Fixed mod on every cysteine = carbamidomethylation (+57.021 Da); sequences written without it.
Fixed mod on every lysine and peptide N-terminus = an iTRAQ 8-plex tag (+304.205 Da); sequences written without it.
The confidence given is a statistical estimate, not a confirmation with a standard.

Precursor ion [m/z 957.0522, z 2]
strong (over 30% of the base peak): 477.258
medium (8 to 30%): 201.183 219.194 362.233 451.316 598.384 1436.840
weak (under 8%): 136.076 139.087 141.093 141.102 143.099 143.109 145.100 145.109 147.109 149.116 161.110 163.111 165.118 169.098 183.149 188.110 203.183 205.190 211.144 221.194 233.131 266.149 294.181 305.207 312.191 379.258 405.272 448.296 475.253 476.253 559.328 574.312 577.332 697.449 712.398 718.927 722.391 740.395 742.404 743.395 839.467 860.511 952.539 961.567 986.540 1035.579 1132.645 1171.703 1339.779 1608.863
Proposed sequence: GDPPAPITYVFK (near certain, 99%)
Formula: C77[13C]14H141N19[15N]2O23; Monoisotopic mass: 1912.0920 Da; Explained intensity: 66%; Bonds covered: 10 of 11; Neutral mass: 1912.090 Da; Order not fixed by the main ion series: P4-A5
Interpreted peaks:
136.076  immonium Y
141.102  int(PA-28)
169.098  int(PA)
183.149  int(PI-28)
211.144  int(PI)
266.149  int(PPA)
294.181  int(PIT-18)
312.191  int(PIT)
362.233  b1
451.316  y1
475.253  int(PITY)
477.258  b2
574.312  b3
577.332  int(PPAPIT)
598.384  y2
697.449  y3
718.927  y10^2+
742.404  b5
839.467  b6
860.511  y4
952.539  b7
961.567  y5
1035.579  b8-18
1171.703  y7
1339.779  y9
1436.840  y10

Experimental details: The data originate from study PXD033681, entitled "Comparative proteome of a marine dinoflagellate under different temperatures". Sampled organism(s): Prorocentrum donghaiense. The sample: material: cells; medium: K medium in filtered seawater (30 psu); itraq mix: 19, 22, 25 and 28 °C, two biological replicates each. Cleavage enzyme: trypsin. The instrument was Q Exactive, and the fragmentation method was HCD.